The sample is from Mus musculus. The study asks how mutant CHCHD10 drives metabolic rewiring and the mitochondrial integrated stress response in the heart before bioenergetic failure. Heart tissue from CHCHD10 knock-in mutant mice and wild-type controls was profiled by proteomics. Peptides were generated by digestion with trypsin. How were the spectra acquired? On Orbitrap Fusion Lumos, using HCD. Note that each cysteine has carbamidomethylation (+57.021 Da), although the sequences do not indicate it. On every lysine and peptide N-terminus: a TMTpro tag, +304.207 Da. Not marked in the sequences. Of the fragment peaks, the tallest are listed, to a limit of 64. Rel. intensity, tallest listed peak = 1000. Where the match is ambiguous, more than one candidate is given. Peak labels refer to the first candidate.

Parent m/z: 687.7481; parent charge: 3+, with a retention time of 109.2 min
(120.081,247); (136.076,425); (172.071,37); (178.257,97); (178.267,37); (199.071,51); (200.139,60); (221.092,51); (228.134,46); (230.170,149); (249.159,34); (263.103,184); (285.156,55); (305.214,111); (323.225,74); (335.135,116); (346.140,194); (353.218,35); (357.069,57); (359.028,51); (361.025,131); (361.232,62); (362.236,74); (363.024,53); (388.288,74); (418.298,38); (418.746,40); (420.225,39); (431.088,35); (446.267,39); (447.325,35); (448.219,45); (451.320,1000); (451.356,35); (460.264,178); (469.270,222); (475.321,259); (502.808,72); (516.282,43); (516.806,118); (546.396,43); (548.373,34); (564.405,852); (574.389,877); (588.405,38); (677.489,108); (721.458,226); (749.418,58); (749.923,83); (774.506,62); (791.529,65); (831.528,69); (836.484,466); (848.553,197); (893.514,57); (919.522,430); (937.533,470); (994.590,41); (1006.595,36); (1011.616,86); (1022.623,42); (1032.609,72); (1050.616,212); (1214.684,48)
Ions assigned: 451.320 -> y1, 564.405 -> y2, 677.489 -> y3, 791.529 -> y4, 848.553 -> y5, 1011.616 -> y6, 362.236 -> b1, 475.321 -> b2, 574.389 -> b3, 721.458 -> b4, 836.484 -> b5, 937.533 -> b6, 1050.616 -> b7, 774.506 -> y4-17, 831.528 -> y5-17, 994.590 -> y6-17, 919.522 -> b6-18, 1032.609 -> b7-18, 447.325 -> a2, 546.396 -> a3, 1022.623 -> a7, 172.071 -> internal-GN, 200.139 -> internal-NL-28, 221.092 -> internal-YG, 228.134 -> internal-NL, 263.103 -> internal-FD, 285.156 -> internal-GNL, 335.135 -> internal-YGN, 448.219 -> internal-LYGN, 120.081 -> Imm-F, 136.076 -> Imm-Y, 305.214 -> whole tag
ID: GLVFDTLYGNLLK (confidence 99%)
PTMs: only the fixed ones; Chemical formula: C85[13C]14H159N17[15N]4O25; Monoisotopic mass: 2060.2167 Da; Precursor mass error: +2.8 ppm; Observed mass: 2060.222 Da